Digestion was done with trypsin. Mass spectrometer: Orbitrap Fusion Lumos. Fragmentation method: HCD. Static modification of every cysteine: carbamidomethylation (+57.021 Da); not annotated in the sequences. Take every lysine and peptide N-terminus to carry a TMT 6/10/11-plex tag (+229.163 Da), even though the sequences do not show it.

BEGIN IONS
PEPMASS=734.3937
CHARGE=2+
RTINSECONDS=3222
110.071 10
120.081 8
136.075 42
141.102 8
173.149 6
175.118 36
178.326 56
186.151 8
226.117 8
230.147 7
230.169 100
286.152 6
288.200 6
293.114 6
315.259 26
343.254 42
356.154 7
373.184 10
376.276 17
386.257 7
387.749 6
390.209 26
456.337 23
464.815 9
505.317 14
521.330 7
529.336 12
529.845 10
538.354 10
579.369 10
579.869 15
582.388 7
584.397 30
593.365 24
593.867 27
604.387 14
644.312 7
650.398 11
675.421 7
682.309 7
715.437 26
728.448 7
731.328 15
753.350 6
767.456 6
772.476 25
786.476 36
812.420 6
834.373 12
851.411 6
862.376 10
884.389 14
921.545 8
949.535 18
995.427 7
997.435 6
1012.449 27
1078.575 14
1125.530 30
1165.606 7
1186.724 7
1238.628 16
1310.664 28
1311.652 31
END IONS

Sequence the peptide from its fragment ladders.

With a charge of 2+, the precursor at m/z 734.3937 amounts to 1466.773 Da as a neutral molecule.

y-ion ladder, read starting at the C-terminus, from H2O plus a proton (19.018):
y1 175.118: +156.100 = R
y3 390.209: +215.091 = maybe N + T, or Q + S; order not shown
y5 682.309: +292.100 = maybe E + Y; order not shown
y6 753.350: +71.041 = A
y7 884.389: +131.039 = M
y8 1012.449: +128.060 = Q
y9 1125.530: +113.081 = L/I
Intact peptide (MH+) less the final y ion: 342.25 = L/I with the terminal +229.16

b ladder, starting at 1.007 for a proton, read from the N-terminus:
b1 343.254: +342.247 = L/I with the terminal +229.16
b2 456.337: +113.083 = L/I
b3 584.397: +128.060 = Q
b4 715.437: +131.040 = M
b5 786.476: +71.039 = A
b6 949.535: +163.059 = Y
b7 1078.575: +129.040 = E
b8 1165.606: +87.031 = S
Remainder from the last b ion to MH+ minus water: 284.16 = maybe Q + R; order not shown

Between the cleavages of b 1165.606 and y 175.118, by the precursor mass: 128.06 = Q

So the match is LIQMAYESQR, and its mass works out to 1466.775 Da. These steps cannot tell L from I.

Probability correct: 0.99
Fragment matches:
- y_1, 175.118
- y_3, 390.209
- y_5, 682.309
- y_6, 753.350
- y_7, 884.389
- y_8, 1012.449
- y_9, 1125.530
- b_1, 343.254
- b_2, 456.337
- b_3, 584.397
- b_4, 715.437
- b_5, 786.476
- b_6, 949.535
- b_7, 1078.575
- b_8, 1165.606
- y_2-NH3, 286.152
- y_3-NH3, 373.184
- y_8-NH3, 995.427
- a_1, 315.259
- a_6, 921.545
- internal YE, 293.114
- immonium Y, 136.075
- tag ion, 230.169